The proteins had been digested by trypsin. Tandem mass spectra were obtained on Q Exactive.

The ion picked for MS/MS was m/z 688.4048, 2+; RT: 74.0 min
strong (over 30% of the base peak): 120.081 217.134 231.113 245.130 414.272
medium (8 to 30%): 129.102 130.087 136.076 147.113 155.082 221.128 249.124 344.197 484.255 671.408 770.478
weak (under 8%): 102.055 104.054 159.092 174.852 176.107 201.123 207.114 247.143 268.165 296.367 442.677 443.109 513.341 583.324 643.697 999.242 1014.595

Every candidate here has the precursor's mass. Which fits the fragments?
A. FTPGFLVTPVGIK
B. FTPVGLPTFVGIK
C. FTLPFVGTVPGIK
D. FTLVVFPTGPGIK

Best fit: C
b and y ions matched in the spectrum: 3 for A, 2 for B, 7 for C and 4 for D.

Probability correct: 99%
What each peak is: y1 (147.113) | y4 (414.272) | y5 (513.341) | y7 (671.408) | y8 (770.478) | y10 (1014.595) | b2 (249.124) | y1-H2O (129.102) | y1-NH3 (130.087) | b2-H2O (231.113) | b3-H2O (344.197) | a2 (221.128) | internal-PG (155.082) | internal-TV (201.123) | internal-PF-CO (217.134) | internal-PF (245.130) | internal-FV (247.143) | internal-PGI (268.165) | immonium F (120.081)